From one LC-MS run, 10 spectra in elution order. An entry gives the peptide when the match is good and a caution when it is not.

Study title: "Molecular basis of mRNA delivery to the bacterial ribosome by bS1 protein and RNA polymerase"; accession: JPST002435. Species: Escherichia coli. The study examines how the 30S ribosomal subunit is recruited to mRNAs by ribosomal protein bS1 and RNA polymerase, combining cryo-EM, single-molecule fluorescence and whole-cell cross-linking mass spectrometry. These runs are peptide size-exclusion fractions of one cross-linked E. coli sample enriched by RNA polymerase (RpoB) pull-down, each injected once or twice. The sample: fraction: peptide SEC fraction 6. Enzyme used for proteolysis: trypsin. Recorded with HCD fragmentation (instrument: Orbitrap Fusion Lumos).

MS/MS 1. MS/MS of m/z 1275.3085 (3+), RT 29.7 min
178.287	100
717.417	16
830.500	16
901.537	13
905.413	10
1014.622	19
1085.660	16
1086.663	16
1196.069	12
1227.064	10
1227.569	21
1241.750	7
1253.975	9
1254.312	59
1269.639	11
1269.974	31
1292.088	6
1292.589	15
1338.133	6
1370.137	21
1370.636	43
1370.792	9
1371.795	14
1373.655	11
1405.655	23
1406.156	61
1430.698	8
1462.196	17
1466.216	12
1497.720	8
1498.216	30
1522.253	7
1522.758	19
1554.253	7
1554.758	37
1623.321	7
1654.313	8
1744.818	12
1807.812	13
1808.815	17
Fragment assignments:
1807.812 → y(15)+
1227.569 → y(20)++
1292.088 → y(21)++
1370.137 → y(23)++
1405.655 → y(24)++
1462.196 → y(25)++
1497.720 → y(26)++
1554.253 → y(27)++
1654.313 → y(29)++
717.417 → b(7)+
830.500 → b(8)+
901.537 → b(9)+
1014.622 → b(10)+
1085.660 → b(11)+
1241.750 → b(13)+
1370.792 → b(14)+
1338.133 → y(23)-CH4SO++
1373.655 → y(24)-CH4SO++
1522.253 → y(27)-CH4SO++
1253.975 → parent-CH4SO+++
1269.639 → parent-NH3+++
1086.663 → b(11)+ iso1
1269.974 → parent-NH3+++ iso1
1292.589 → y(21)++ iso1
1370.636 → y(23)++ iso1
1371.795 → b(14)+ iso1
1406.156 → y(24)++ iso1
1522.758 → y(27)-CH4SO++ iso1
1808.815 → y(15)+ iso1
Suggested sequence: KTSSLSILAIAGVEPYQ(deam)EKPGEEYM(ox)NEAQLAHFR
Reliability: 35%
Close rivals: KTSSLSILAIAGVEPYQEKPGEEYM(ox)N(deam)EAQLAHFR (30%); KTSSLSILAIAGVEPYQEKPGEEYM(ox)NEAQ(deam)LAHFR (15%); something unlisted (20%)

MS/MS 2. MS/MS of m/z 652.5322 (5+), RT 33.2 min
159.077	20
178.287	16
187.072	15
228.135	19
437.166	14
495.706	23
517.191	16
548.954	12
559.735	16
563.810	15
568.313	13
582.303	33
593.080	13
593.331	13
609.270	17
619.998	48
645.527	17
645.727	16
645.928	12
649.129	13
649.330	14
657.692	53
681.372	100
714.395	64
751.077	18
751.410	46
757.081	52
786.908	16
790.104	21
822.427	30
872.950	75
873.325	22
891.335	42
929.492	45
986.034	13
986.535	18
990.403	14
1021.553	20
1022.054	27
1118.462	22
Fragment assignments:
786.908 → y(13)++
822.427 → y(14)++
872.950 → y(15)++
582.303 → y(15)+++
929.492 → y(16)++
619.998 → y(16)+++
986.034 → y(17)++
657.692 → y(17)+++
1021.553 → y(18)++
681.372 → y(18)+++
714.395 → y(19)+++
757.081 → y(20)+++
790.104 → y(21)+++
187.072 → b(2)+
517.191 → b(5)+
891.335 → b(9)+
990.403 → b(10)+
1118.462 → b(11)+
873.325 → b(9)-H2O+
159.077 → a(2)+
649.129 → parent-NH3^5
228.135 → int(VQ)
649.330 → parent-NH3^5 iso1
986.535 → y(17)++ iso1
1022.054 → y(18)++ iso1
Suggested sequence: DANDTGSTEVQVALLTAQINHLQGHFAE(me)HK
Reliability: 30%
Close rivals: something unlisted (70%)

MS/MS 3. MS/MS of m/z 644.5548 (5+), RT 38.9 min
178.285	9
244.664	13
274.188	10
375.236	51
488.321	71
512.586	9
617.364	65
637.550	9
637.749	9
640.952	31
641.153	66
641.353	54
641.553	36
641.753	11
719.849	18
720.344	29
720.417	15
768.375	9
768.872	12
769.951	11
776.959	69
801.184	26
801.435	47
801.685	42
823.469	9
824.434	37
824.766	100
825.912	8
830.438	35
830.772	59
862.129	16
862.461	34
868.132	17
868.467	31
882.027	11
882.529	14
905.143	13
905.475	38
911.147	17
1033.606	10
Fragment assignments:
274.188 → y(2)+
375.236 → y(3)+
488.321 → y(4)+
244.664 → y(4)++
617.364 → y(5)+
720.417 → y(12)++
776.959 → y(13)++
882.027 → y(15)++
830.438 → b(21)+++
868.132 → b(22)+++
911.147 → b(23)+++
719.849 → b(12)-H2O++
720.344 → b(12)-NH3++
768.375 → b(13)-H2O++
768.872 → b(13)-NH3++
640.952 → parent-H2O^5
641.153 → parent-NH3^5
641.353 → parent-NH3^5 iso1
641.553 → parent-NH3^5 iso2
641.753 → parent-NH3^5 iso3
830.772 → b(21)+++ iso1
868.467 → b(22)+++ iso1
882.529 → y(15)++ iso1
Suggested sequence: QPEVKEEKPEFDPILLRPVD(me)DLELTVR
Reliability: 10%
Close rivals: QPEVKEEKPEFDPILLRPVDD(me)LELTVR (10%); QPEVKEEKPEFDPILLR(me)PVDDLELTVR (10%); something unlisted (70%)

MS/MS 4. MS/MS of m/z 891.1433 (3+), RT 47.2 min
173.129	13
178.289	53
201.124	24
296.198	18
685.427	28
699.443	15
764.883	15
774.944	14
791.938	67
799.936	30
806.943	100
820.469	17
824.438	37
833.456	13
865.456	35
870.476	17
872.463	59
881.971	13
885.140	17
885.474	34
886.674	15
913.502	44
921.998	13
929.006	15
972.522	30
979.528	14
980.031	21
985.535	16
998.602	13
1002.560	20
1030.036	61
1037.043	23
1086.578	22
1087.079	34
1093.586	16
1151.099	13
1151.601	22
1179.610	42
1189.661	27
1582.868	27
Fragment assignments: -
Suggested sequence: unidentified

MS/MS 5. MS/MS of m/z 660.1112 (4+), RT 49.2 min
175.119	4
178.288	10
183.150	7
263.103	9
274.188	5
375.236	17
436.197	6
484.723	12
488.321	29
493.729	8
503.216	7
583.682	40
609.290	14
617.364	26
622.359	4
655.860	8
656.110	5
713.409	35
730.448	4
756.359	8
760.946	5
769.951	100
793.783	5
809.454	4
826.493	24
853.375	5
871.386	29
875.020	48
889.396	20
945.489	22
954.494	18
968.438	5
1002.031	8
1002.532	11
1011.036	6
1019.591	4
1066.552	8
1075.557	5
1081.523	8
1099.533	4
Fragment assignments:
175.119 → y(1)+
274.188 → y(2)+
375.236 → y(3)+
488.321 → y(4)+
617.364 → y(5)+
730.448 → y(6)+
713.409 → y(12)++
769.951 → y(13)++
826.493 → y(14)++
875.020 → y(15)++
583.682 → y(15)+++
889.396 → b(7)+
493.729 → b(8)++
1099.533 → b(9)+
954.494 → b(16)++
1011.036 → b(17)++
1075.557 → b(18)++
760.946 → y(13)-H2O++
609.290 → b(5)-H2O+
756.359 → b(6)-H2O+
871.386 → b(7)-H2O+
436.197 → b(7)-H2O++
968.438 → b(8)-H2O+
484.723 → b(8)-H2O++
1081.523 → b(9)-H2O+
945.489 → b(16)-H2O++
1002.031 → b(17)-H2O++
1002.532 → b(17)-NH3++
1066.552 → b(18)-H2O++
655.860 → parent-NH3++++
263.103 → int(FD)
656.110 → parent-NH3++++ iso1
Suggested sequence: E(me)EKPEFDPILLRPVDDLELTVR
Reliability: 30%
Close rivals: EE(me)KPEFDPILLRPVDDLELTVR (30%); EEKPE(me)FDPILLRPVDDLELTVR (30%); something unlisted (10%)

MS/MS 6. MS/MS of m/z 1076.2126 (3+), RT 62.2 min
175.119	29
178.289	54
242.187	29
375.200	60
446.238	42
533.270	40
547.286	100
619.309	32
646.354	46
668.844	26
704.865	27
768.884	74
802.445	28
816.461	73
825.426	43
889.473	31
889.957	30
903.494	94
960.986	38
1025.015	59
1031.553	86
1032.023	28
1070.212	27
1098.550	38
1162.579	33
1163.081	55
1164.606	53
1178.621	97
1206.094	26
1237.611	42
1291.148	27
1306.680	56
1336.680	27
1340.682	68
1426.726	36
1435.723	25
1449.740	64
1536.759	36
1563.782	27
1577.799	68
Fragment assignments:
175.119 → y(1)+
375.200 → y(3)+
446.238 → y(4)+
547.286 → y(5)+
646.354 → y(6)+
816.461 → y(8)+
903.494 → y(9)+
1031.553 → y(10)+
1178.621 → y(11)+
1306.680 → y(12)+
1449.740 → y(13)+
1577.799 → y(14)+
1237.611 → b(11)+
619.309 → b(11)++
1336.680 → b(12)+
668.844 → b(12)++
1536.759 → b(14)+
768.884 → b(14)++
825.426 → b(15)++
960.986 → b(17)++
1025.015 → b(18)++
1098.550 → b(19)++
1162.579 → b(20)++
1206.094 → b(21)++
1291.148 → b(23)++
1340.682 → b(24)++
1426.726 → b(26)++
1070.212 → parent-H2O+++
1163.081 → b(20)++ iso1
Suggested sequence: KHEIISEAEAEVAEIQE(me)QFQSGLVTAGE(me)R
Reliability: 85%
Close rivals: something unlisted (15%)

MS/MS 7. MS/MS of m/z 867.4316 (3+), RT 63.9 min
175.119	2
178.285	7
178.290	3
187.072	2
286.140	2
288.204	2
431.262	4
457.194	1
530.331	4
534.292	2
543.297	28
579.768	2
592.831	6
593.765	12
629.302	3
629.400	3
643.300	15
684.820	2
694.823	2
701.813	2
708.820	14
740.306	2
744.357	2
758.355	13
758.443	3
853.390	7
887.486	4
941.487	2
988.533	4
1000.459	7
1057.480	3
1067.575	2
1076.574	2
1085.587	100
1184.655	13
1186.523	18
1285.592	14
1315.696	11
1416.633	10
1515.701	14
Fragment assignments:
175.119 → y(1)+
288.204 → y(2)+
431.262 → y(3)+
530.331 → y(4)+
629.400 → y(5)+
758.443 → y(6)+
887.486 → y(7)+
988.533 → y(8)+
1085.587 → y(9)+
543.297 → y(9)++
1184.655 → y(10)+
592.831 → y(10)++
1315.696 → y(11)+
740.306 → b(6)+
853.390 → b(7)+
1000.459 → b(8)+
1057.480 → b(9)+
1186.523 → b(10)+
593.765 → b(10)++
1285.592 → b(11)+
643.300 → b(11)++
1416.633 → b(12)+
708.820 → b(12)++
1515.701 → b(13)+
758.355 → b(13)++
1067.575 → y(9)-H2O+
534.292 → y(9)-H2O++
187.072 → int(GE)
286.140 → int(GEV)
457.194 → int(PTEE)
Suggested sequence: LHNMEDLFGEVMVPTEEVVE(me)IR
Reliability: 90%

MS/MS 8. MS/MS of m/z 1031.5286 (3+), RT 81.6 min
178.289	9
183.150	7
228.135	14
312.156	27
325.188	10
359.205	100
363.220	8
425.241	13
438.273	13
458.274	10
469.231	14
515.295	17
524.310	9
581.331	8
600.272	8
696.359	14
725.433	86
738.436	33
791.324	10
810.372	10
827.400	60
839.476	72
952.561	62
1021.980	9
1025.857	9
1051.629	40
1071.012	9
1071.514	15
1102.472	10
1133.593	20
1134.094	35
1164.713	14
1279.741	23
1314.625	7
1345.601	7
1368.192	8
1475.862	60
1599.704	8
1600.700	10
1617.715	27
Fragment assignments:
359.205 → y(3)+
458.274 → y(4)+
515.295 → y(5)+
725.433 → y(7)+
363.220 → y(7)++
839.476 → y(8)+
952.561 → y(9)+
1051.629 → y(10)+
1164.713 → y(11)+
1279.741 → y(12)+
1475.862 → y(14)+
738.436 → y(14)++
1133.593 → y(21)++
228.135 → b(2)+
325.188 → b(3)+
438.273 → b(4)+
581.331 → b(5)+
696.359 → b(6)+
827.400 → b(7)+
1345.601 → b(11)+
1617.715 → b(14)+
810.372 → b(7)-NH3+
1599.704 → b(14)-H2O+
1600.700 → b(14)-NH3+
1025.857 → parent-NH3+++
312.156 → int(PVD)
425.241 → int(PVDI)
469.231 → int(PIE(me)D)
524.310 → int(PVDIV)
600.272 → int(PIE(me)DM)
1134.094 → y(21)++ iso1
Suggested sequence: INPIE(me)DMPYDE(me)NGTPVDIVLNPLGVPSR
Reliability: 60%
Close rivals: INPIE(me)DMPYD(me)ENGTPVDIVLNPLGVPSR (25%); something unlisted (15%)

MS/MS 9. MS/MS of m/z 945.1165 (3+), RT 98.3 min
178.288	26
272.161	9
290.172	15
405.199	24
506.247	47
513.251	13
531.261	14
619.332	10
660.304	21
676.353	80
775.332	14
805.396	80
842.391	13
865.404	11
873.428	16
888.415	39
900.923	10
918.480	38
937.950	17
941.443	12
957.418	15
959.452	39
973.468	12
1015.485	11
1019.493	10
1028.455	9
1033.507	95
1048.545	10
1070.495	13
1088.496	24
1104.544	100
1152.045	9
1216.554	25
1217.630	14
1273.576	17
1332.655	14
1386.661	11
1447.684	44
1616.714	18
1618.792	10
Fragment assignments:
290.172 → y(2)+
405.199 → y(3)+
506.247 → y(4)+
619.332 → y(5)+
676.353 → y(6)+
805.396 → y(7)+
918.480 → y(8)+
1033.507 → y(9)+
1104.544 → y(10)+
1217.630 → y(11)+
1332.655 → y(12)+
1447.684 → y(13)+
873.428 → y(16)++
937.950 → y(17)++
973.468 → y(18)++
1152.045 → y(21)++
531.261 → b(5)+
660.304 → b(6)+
775.332 → b(7)+
888.415 → b(8)+
959.452 → b(9)+
1088.496 → b(10)+
1216.554 → b(11)+
1273.576 → b(12)+
1386.661 → b(13)+
1616.714 → b(15)+
272.161 → y(2)-H2O+
513.251 → b(5)-H2O+
941.443 → b(9)-H2O+
1070.495 → b(10)-H2O+
Suggested sequence: GVC(cam)TLEDLAEQGIDDLADIEGLTDE(me)K
Reliability: 90%

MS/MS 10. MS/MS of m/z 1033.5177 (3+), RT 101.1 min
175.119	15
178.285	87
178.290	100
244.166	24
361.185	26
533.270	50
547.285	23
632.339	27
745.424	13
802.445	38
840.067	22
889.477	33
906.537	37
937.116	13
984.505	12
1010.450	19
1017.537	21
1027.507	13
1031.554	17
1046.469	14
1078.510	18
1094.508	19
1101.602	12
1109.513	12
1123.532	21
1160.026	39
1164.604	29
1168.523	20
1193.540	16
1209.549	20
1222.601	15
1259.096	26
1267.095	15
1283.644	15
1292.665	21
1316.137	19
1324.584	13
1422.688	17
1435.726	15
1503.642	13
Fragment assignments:
175.119 → y(1)+
361.185 → y(3)+
533.270 → y(5)+
632.339 → y(6)+
745.424 → y(7)+
802.445 → y(8)+
889.477 → y(9)+
1017.537 → y(10)+
1164.604 → y(11)+
1292.665 → y(12)+
1435.726 → y(13)+
1123.532 → b(10)+
1222.601 → b(11)+
1422.688 → b(13)+
1283.644 → b(23)++
1027.507 → parent-H2O+++
Suggested sequence: HEIISEAE(me)AEVAEIQE(me)QFQSGLVTAGER
Reliability: 20%
Close rivals: HE(me)IISEAEAEVAEIQE(me)QFQSGLVTAGER (20%); HEIISE(me)AEAEVAEIQE(me)QFQSGLVTAGER (20%); HEIISEAEAE(me)VAEIQE(me)QFQSGLVTAGER (20%); something unlisted (20%)